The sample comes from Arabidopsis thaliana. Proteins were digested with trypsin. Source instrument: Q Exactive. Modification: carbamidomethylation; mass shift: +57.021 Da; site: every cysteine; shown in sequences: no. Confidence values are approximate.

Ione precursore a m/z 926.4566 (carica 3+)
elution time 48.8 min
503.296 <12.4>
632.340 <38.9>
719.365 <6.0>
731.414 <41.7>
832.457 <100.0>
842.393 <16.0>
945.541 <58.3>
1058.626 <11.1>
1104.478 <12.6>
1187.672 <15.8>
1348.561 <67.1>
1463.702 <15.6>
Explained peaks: 503.296 [y4], 632.340 [y5], 731.414 [y6], 832.457 [y7], 842.393 [b7], 945.541 [y8], 1058.626 [y9], 1187.672 [y10], 1348.561 [b11]
Suggested sequence: IDLEDQQDFEDLEELLTVEQTVR 90%
PTMs: none; Formula: C119H189N29O47; Backbone bonds with an ion: 9 of 22; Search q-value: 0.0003; Stretches of unproven order: I1-Q7, D8-D11, L12-E13, Q20-R23